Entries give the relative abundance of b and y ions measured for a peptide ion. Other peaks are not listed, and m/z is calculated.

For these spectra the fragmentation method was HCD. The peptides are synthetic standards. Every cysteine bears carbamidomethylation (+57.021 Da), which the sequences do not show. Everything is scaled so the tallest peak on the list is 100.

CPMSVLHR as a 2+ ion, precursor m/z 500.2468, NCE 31
Mz=175.119; I=67; ion=y1
Mz=258.091; I=16; ion=b2
Mz=312.178; I=27; ion=y2
Mz=371.705; I=7; ion=y6 2+
Mz=389.131; I=30; ion=b3
Mz=420.231; I=74; ion=y7 2+
Mz=425.262; I=38; ion=y3
Mz=476.163; I=5; ion=b4
Mz=524.330; I=30; ion=y4
Mz=611.362; I=100; ion=y5
Mz=742.403; I=85; ion=y6
Mz=839.456; I=22; ion=y7

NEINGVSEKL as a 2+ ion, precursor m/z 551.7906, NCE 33
Mz=132.102; I=13; ion=y1
Mz=244.093; I=100; ion=b2
Mz=260.197; I=34; ion=y2
Mz=357.177; I=26; ion=b3
Mz=389.239; I=9; ion=y3
Mz=476.271; I=45; ion=y4
Mz=575.340; I=7; ion=y5
Mz=632.361; I=29; ion=y6
Mz=746.404; I=60; ion=y7
Mz=859.488; I=49; ion=y8
Mz=988.531; I=3; ion=y9

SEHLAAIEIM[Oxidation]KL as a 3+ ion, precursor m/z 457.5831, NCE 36
Mz=132.102; I=24; ion=y1
Mz=260.197; I=63; ion=y2
Mz=260.662; I=3; ion=y4 2+
Mz=354.141; I=100; ion=b3
Mz=407.232; I=43; ion=y3
Mz=467.225; I=61; ion=b4
Mz=520.316; I=20; ion=y4
Mz=538.262; I=93; ion=b5
Mz=609.299; I=87; ion=b6
Mz=649.359; I=20; ion=y5
Mz=722.383; I=9; ion=b7
Mz=851.426; I=4; ion=b8

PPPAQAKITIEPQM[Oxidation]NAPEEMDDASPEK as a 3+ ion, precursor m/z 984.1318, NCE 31
Mz=147.113; I=5; ion=y1
Mz=195.113; I=9; ion=b2
Mz=276.155; I=3; ion=y2
Mz=363.203; I=5; ion=b4
Mz=373.208; I=38; ion=y3
Mz=452.766; I=1; ion=b9 2+
Mz=460.240; I=15; ion=y4
Mz=491.261; I=8; ion=b5
Mz=531.277; I=16; ion=y5
Mz=562.298; I=10; ion=b6
Mz=573.830; I=4; ion=b11 2+
Mz=622.356; I=2; ion=b12 2+
Mz=624.258; I=15; ion=y11 2+
Mz=646.304; I=12; ion=y6
Mz=659.777; I=3; ion=y12 2+
Mz=686.385; I=6; ion=b13 2+
Mz=690.393; I=12; ion=b7
Mz=759.903; I=4; ion=b14 2+
Mz=761.331; I=7; ion=y7
Mz=803.477; I=7; ion=b8
Mz=816.924; I=6; ion=b15 2+
Mz=852.443; I=10; ion=b16 2+
Mz=892.372; I=10; ion=y8
Mz=902.872; I=26; ion=y16 2+
Mz=904.525; I=8; ion=b9
Mz=967.393; I=2; ion=y17 2+
Mz=1017.609; I=9; ion=b10
Mz=1021.414; I=9; ion=y9
Mz=1146.652; I=43; ion=b11
Mz=1150.457; I=4; ion=y10
Mz=1247.510; I=100; ion=y11
Mz=1318.547; I=16; ion=y12
Mz=1371.763; I=4; ion=b13
Mz=1378.641; I=4; ion=y25 2+
Mz=1427.168; I=2; ion=y26 2+
Mz=1432.590; I=14; ion=y13
Mz=1579.625; I=5; ion=y14
Mz=1804.736; I=2; ion=y16

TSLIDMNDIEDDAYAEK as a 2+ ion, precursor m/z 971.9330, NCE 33
Mz=147.113; I=19; ion=y1
Mz=189.087; I=51; ion=b2
Mz=276.155; I=24; ion=y2
Mz=302.171; I=97; ion=b3
Mz=347.193; I=55; ion=y3
Mz=415.255; I=20; ion=b4
Mz=510.256; I=56; ion=y4
Mz=581.293; I=53; ion=y5
Mz=661.323; I=5; ion=b6
Mz=696.320; I=41; ion=y6
Mz=707.296; I=5; ion=y12 2+
Mz=775.365; I=3; ion=b7
Mz=811.347; I=44; ion=y7
Mz=821.351; I=3; ion=y14 2+
Mz=890.392; I=7; ion=b8
Mz=940.389; I=78; ion=y8
Mz=1053.474; I=53; ion=y9
Mz=1168.500; I=44; ion=y10
Mz=1282.543; I=65; ion=y11
Mz=1413.584; I=44; ion=y12
Mz=1528.611; I=100; ion=y13
Mz=1641.695; I=23; ion=y14

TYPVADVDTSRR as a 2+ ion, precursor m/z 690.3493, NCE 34
Mz=175.119; I=29; ion=y1
Mz=265.118; I=9; ion=b2
Mz=367.201; I=16; ion=y6 2+
Mz=460.233; I=10; ion=y8 2+
Mz=519.300; I=16; ion=y4
Mz=558.294; I=100; ion=y10 2+
Mz=639.826; I=6; ion=y11 2+
Mz=733.395; I=12; ion=y6
Mz=848.422; I=6; ion=y7
Mz=919.459; I=9; ion=y8
Mz=1115.580; I=8; ion=y10